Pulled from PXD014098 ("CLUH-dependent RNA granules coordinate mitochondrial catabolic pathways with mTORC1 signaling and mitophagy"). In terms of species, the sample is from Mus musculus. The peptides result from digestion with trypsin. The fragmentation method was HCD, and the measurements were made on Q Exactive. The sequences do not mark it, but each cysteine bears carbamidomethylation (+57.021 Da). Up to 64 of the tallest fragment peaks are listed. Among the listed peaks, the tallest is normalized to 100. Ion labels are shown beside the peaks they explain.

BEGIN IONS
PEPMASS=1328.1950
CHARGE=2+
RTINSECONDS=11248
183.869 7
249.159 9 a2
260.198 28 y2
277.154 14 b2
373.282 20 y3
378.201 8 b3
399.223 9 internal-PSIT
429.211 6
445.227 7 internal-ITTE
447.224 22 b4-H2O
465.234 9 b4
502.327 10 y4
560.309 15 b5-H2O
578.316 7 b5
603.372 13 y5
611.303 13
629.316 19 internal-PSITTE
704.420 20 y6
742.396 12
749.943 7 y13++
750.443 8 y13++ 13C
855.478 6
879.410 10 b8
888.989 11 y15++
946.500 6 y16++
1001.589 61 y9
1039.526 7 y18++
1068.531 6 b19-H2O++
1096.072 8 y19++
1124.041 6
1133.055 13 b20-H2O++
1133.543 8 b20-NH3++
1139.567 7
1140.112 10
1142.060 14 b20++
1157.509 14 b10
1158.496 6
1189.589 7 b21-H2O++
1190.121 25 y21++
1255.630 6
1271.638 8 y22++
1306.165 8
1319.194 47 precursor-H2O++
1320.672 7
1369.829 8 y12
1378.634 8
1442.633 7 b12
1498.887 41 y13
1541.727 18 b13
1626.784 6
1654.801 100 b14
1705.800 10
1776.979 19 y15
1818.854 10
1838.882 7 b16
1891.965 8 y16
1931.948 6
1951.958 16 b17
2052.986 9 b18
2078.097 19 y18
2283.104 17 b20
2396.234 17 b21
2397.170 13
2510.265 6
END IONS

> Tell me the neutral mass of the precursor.
The m/z less the proton mass (1.00728), all multiplied by 2, is 2654.375 Da.

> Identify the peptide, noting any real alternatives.
IYTSIGEDYDERVLPSITTEILK
Reliability: almost certain

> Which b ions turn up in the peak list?
b2, b3, b4, b5, b8, b10, b12, b13, b14, b16, b17, b18, b20 and b21.

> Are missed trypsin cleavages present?
The peptide has 1, after R12.

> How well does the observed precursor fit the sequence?
We calculate m/z 1328.1918, so the error is +2.4 ppm.